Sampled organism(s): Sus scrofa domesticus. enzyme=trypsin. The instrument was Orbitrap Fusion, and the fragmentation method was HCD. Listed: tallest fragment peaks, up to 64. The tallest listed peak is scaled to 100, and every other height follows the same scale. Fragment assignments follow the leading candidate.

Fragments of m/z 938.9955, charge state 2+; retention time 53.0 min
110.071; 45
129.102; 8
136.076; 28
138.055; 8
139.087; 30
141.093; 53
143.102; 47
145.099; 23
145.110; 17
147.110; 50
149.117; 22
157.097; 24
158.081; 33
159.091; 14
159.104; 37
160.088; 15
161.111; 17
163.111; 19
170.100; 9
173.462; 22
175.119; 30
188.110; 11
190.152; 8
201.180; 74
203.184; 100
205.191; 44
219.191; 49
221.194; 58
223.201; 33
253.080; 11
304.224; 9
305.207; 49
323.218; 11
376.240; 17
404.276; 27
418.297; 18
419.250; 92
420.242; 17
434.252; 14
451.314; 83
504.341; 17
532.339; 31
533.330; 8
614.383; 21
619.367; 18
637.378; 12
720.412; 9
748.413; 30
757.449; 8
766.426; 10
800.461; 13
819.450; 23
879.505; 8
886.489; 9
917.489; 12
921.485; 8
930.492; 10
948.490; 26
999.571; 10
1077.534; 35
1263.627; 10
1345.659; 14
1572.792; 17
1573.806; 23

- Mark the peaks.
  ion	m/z
y1 +K(itraq8)	451.31
y2 +Y	614.38
y3 +W	800.46
y8	1345.66
b1 +(itraq8)-N	419.25
b2 +I	532.34
b3 +S	619.37
b4 +E	748.41
b5 +A	819.45
b6 +E	948.49
b7 +E	1077.53
b8 +W	1263.63
a2	504.34
precursor-NH3++	930.49
imm(Y)	136.08
imm(W)	159.09

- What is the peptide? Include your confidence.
  (itraq8)-NISEAEEWYK(itraq8)
Chance of being right: 0.99

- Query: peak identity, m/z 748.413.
  Ion: b4. m/z: 748.413. Corresponds to the first 4 residues (NISE), charge 1+.

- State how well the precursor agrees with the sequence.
  The expected m/z is 938.9987, making the error -3.4 ppm.

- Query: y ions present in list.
  y1, y2, y3 and y8.

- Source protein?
  Desmin (DES, P02540), residues 289 to 298 (not unique: other genes encoding it, 1).